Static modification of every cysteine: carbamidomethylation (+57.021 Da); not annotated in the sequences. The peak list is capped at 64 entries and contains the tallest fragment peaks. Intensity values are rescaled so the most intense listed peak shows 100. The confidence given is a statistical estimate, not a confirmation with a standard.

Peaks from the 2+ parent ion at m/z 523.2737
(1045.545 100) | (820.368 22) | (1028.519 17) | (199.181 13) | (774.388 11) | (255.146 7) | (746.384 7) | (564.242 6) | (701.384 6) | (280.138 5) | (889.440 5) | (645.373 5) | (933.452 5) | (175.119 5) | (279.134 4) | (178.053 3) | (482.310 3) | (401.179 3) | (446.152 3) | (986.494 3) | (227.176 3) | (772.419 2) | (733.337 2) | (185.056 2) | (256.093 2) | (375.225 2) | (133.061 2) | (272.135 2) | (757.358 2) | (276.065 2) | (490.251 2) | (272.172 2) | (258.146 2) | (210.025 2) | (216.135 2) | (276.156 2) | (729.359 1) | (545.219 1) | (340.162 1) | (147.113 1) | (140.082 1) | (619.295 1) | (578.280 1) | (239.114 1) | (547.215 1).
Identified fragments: {"175.119": "y1 +R", "272.172": "y2 +P", "482.310": "y4 +PL", "645.373": "y5 +Y", "889.440": "y7 +DE", "272.135": "b2 +RD", "401.179": "b3 +E", "564.242": "b4 +Y", "255.146": "y2-NH3", "547.215": "b4-NH3", "757.358": "b6-NH3", "1045.545": "prec"}
Possible sequences:
#1 RDEYPLPR (confident, 99%)
Error: -2.3 ppm
Intensity explained: 51%
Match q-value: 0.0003
Measured neutral mass: 1044.533 Da
Residues whose order the peaks leave open: P5-L6

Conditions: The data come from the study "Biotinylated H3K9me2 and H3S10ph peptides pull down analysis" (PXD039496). The sample under study is from Mus musculus. Sample conditions: strain: EGFP-SSC cell line; material: spermatogonial stem cell lysate; treatment: H3K9me2 peptide bait; time: 48 h differentiation co-culture; extract: biotin-streptavidin peptide pull-down, on-bead digest. The protein sample was treated with trypsin for digestion. Spectra from Orbitrap Fusion Lumos. Fragment peaks have been charge-reduced to 1+ wherever their charge could be determined.